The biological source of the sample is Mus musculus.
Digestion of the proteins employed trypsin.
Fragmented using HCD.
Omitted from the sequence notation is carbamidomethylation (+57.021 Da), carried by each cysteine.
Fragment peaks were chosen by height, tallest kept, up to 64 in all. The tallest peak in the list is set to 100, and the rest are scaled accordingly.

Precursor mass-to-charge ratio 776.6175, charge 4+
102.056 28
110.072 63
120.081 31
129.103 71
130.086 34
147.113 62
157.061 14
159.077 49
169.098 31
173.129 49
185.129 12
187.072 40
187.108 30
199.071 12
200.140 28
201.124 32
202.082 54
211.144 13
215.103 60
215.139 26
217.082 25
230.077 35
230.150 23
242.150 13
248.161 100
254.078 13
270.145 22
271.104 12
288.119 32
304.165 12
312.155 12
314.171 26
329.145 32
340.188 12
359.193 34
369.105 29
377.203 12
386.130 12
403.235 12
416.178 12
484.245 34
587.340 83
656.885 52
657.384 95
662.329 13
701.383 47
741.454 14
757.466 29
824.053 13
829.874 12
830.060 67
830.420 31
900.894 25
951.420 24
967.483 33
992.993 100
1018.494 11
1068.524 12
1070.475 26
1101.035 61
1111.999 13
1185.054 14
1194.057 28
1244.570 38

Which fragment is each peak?
102.056 → immonium E
110.072 → immonium H
120.081 → immonium F
129.103 → y1-H2O
130.086 → y1-NH3
147.113 → y1
159.077 → internal TG
173.129 → internal SL-CO
187.072 → internal GE
187.108 → a2
199.071 → internal ES-H2O
201.124 → internal SL
202.082 → internal NS
211.144 → internal PL
215.103 → b2
215.139 → internal LT
217.082 → internal ES
230.077 → internal DN
230.150 → y2-H2O
248.161 → y2
288.119 → internal TGE
329.145 → b3
340.188 → internal PLE
359.193 → y3-H2O
377.203 → y3
416.178 → b4
484.245 → y8++
587.340 → y5
662.329 → y17+++
701.383 → y6
829.874 → b16++
830.060 → y22+++
830.420 → y7
967.483 → y8
992.993 → y17++
1068.524 → y9
1101.035 → y19++
1185.054 → y21-H2O++
1194.057 → y21++
1244.570 → y22++

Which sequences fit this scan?
VDNSSLTGESEPQARSTEFTHENPLETK
Conf.: 99%

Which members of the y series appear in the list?
y1, y2, y3, y5, y6, y7, y8, y9, y17, y19, y21 and y22.

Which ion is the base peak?
The peak at m/z 992.993 belongs to y17++, i.e. the last 17 residues (PQARSTEFTHENPLETK), charge 2+.

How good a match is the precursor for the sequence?
We calculate m/z 776.6167, so the error is +1.0 ppm.